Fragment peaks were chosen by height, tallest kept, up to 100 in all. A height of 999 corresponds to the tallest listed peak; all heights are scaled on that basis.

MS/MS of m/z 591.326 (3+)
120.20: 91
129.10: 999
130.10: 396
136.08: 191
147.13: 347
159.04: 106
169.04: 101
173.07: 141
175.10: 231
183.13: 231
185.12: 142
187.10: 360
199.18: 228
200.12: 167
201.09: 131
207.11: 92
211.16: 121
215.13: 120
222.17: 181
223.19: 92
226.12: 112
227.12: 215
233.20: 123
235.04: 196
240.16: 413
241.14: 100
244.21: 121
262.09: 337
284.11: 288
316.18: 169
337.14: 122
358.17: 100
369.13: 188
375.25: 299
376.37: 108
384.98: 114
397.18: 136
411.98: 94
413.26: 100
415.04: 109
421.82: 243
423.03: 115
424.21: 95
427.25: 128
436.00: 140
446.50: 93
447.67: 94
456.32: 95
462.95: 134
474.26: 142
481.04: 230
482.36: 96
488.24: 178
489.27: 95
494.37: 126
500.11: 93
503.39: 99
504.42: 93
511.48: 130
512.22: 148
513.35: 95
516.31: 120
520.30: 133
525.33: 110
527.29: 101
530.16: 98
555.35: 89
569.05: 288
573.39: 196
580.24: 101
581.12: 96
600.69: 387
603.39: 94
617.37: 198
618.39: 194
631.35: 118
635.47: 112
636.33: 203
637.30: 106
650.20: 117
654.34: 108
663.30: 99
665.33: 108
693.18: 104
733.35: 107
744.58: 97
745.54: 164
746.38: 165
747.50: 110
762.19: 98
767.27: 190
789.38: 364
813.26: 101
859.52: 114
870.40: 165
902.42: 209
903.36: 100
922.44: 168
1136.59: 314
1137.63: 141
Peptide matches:
#1 (pyro)-QKPEGLPHITDVVLDK [firm, 99%]
Elemental formula: C80H130N20O25 | Calculated mass: 1770.9516 Da | Bonds covered: 11 of 15 | Protein match: Eukaryotic translation initiation factor 4 gamma 1 (Eif4g1, Q6NZJ6) | Protein's organism: Mus musculus | Precursor neutral mass: 1770.956 Da | Stretches of unproven order: Q1-K2, E4-L6, T10-D11
Fragment assignments: y_1 = 147.13, y_2 = 262.09, y_3 = 375.25, y_4 = 474.26, y_5 = 573.39, y_7 = 789.38, y_8 = 902.42, y_9^2 = 520.30, y_10 = 1136.59, y_10^2 = 569.05, b_2 = 240.16, b_3 = 337.14, b_6 = 636.33, b_7 = 733.35, b_8 = 870.40, b_8^2 = 436.00, b_11^2 = 600.69, y_1-18 = 129.10, y_4-18 = 456.32, y_5-18 = 555.35, b_2-18 = 222.17, y_3 isotope = 376.37, b_6 isotope = 637.30, y_8 isotope = 903.36, y_10 isotope = 1137.63

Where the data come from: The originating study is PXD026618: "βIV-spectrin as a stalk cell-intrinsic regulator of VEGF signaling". The sample is from Mus musculus. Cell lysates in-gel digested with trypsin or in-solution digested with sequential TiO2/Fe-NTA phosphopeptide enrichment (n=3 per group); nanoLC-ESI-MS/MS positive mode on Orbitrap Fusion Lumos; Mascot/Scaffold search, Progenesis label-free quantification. Sample conditions: material: endothelial cells. The mass spectrometer was Orbitrap Fusion Lumos. Fragments were measured at unit resolution, so match them within 0.5 m/z.